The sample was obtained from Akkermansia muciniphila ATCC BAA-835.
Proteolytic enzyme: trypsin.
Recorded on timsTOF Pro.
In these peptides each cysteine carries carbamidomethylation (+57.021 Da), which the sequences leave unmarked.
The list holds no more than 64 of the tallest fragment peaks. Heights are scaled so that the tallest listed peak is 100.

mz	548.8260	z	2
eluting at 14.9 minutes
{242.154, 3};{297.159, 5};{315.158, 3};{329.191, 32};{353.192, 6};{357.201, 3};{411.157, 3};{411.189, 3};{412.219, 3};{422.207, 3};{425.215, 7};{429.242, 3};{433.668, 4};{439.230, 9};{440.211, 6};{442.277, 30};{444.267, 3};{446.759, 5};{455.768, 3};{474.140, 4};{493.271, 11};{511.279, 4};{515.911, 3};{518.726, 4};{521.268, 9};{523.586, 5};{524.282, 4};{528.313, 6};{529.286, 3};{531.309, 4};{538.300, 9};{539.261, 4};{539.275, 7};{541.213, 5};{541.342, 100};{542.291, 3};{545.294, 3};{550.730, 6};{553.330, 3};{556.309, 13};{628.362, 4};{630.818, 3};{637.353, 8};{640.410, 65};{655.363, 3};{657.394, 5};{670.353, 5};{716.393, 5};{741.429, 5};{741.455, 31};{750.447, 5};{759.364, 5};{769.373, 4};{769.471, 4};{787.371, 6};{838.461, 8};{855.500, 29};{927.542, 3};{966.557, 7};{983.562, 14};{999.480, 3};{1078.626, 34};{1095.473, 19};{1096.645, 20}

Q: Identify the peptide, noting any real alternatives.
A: LGANTVVLPGR (confidence 99%)

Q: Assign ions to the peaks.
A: {"329.191": "y3", "442.277": "y4", "541.342": "y5", "640.410": "y6", "741.455": "y7", "855.500": "y8", "983.562": "y10", "242.154": "b3", "556.309": "b6", "655.363": "b7", "838.461": "y8-17", "439.230": "b5-18", "440.211": "b5-17", "538.300": "b6-18", "539.275": "b6-17", "637.353": "b7-18", "750.447": "b8-18", "528.313": "a6", "1096.645": "precursor"}

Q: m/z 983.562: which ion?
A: The peak at m/z 983.562 is assigned to y10, which represents the last 10 residues (GANTVVLPGR), charge 1+.